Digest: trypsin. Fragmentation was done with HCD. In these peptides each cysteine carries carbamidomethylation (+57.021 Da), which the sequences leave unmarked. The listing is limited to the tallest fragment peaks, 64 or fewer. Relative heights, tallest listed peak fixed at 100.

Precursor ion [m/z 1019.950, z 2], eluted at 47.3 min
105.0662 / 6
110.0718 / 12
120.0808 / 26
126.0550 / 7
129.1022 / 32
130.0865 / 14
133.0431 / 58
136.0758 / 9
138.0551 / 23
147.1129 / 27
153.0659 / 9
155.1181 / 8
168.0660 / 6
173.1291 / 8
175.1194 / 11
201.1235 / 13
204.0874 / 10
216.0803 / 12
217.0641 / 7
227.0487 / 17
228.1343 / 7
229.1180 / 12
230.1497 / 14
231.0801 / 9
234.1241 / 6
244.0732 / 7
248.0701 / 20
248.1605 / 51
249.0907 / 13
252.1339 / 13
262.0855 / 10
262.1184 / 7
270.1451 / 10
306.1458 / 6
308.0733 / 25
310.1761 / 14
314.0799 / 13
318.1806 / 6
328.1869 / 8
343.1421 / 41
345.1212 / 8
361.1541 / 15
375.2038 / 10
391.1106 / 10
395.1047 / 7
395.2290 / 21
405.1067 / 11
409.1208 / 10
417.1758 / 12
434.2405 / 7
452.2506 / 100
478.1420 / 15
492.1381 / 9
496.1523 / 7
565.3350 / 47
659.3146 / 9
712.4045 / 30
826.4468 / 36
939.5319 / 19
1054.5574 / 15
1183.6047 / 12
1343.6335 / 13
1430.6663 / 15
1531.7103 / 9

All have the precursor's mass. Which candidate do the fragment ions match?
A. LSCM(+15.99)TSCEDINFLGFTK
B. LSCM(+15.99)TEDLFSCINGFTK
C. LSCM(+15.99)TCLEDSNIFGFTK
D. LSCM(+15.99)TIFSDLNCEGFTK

It is A, LSCM(+15.99)TSCEDINFLGFTK.

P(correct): 99%
Labelled peaks: Imm-F = 120.0808 | y1-H2O = 129.1022 | y1-NH3 = 130.0865 | Imm-C(cam) = 133.0431 | y1 = 147.1129 | a2 = 173.1291 | b2 = 201.1235 | int(IN) = 228.1343 | int(DI) = 229.1180 | y2-H2O = 230.1497 | int(M(+15.99)T-H2O) = 231.0801 | int(NF-CO) = 234.1241 | int(SC) = 248.0701 | y2 = 248.1605 | int(M(+15.99)T) = 249.0907 | int(NF) = 262.1184 | int(GFT) = 306.1458 | int(CM(+15.99)) = 308.0733 | int(FLG) = 318.1806 | b3-H2O = 343.1421 | b3 = 361.1541 | int(INF) = 375.2038 | int(CM(+15.99)T-H2O) = 391.1106 | int(SCM(+15.99)) = 395.1047 | y3 = 395.2290 | int(CED) = 405.1067 | int(CM(+15.99)T) = 409.1208 | y4-H2O = 434.2405 | y4 = 452.2506 | int(SCED) = 492.1381 | int(SCM(+15.99)T) = 496.1523 | y5 = 565.3350 | y6 = 712.4045 | y7 = 826.4468 | y8 = 939.5319 | y9 = 1054.5574 | y10 = 1183.6047 | y11 = 1343.6335 | y12 = 1430.6663 | y13 = 1531.7103